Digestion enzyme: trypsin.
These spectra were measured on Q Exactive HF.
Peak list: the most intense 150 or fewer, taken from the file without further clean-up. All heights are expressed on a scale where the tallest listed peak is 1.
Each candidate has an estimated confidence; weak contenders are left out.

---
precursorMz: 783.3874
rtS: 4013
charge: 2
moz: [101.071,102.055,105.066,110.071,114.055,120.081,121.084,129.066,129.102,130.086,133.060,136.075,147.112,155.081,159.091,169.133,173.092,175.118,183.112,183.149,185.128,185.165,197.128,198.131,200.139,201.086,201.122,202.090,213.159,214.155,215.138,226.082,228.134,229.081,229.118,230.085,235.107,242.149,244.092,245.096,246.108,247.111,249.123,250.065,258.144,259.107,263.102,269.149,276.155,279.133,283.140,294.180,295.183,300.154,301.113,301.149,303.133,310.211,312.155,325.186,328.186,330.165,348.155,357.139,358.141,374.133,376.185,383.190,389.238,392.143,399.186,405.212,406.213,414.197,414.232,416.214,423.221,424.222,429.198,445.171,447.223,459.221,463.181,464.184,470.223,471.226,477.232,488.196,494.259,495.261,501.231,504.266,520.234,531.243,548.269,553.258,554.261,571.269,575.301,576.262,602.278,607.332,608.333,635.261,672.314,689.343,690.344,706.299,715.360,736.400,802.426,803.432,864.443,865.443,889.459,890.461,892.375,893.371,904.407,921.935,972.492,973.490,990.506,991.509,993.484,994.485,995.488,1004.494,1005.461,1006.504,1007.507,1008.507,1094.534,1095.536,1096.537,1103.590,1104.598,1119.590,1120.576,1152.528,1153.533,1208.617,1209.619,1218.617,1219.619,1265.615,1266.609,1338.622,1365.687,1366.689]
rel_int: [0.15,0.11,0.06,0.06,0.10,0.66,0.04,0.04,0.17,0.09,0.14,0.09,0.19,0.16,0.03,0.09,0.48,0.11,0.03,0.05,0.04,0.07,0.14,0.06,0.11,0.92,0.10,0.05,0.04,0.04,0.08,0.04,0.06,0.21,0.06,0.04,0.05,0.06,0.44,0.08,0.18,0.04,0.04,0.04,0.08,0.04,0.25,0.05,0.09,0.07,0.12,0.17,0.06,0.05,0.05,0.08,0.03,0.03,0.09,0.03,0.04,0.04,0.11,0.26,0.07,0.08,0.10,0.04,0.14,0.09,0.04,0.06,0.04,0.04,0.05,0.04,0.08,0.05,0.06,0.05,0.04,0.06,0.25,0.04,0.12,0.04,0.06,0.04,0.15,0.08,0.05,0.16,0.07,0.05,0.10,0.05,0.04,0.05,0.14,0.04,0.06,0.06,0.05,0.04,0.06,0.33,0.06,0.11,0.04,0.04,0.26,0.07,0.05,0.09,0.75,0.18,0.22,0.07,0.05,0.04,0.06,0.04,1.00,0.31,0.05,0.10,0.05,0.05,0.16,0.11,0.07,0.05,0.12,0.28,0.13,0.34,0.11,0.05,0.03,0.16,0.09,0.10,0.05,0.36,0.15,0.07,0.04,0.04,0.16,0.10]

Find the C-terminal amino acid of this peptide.
It is arginine (R).

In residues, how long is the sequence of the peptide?
13 amino acid residues.

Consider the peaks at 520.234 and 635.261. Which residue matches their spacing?
The spacing of 115.027 matches aspartate (D), whose residue mass is 115.027.

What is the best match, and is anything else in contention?
ATQLFLWADTEDR (99%)

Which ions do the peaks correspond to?
120.081 is F immonium, 173.092 is b2, 892.375 is y7, 155.081 is b2-H2O, 1005.461 is y8, 1152.528 is y9, 101.071 is Q immonium, 283.140 is b3-H2O, 102.055 is E immonium, 706.299 is y6, 175.118 is y1, 1153.533 is y9 13C, 301.149 is b3, 520.234 is y4, 1265.615 is y10, 893.371 is y7 13C, 414.232 is b4, 1266.609 is y10 13C, 635.261 is y5, 121.084 is F immonium 13C, 159.091 is W immonium

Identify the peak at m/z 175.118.
The peak at m/z 175.118 comes from y1, that is, the last residue (R), charge 1+.

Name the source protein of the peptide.
Vacuolar protein sorting-associated protein VTA1 homolog (LOC116304256, A0A6P8IUH1, Actinia tenebrosa), residues 88 to 100.

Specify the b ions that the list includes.
b2, b3 and b4.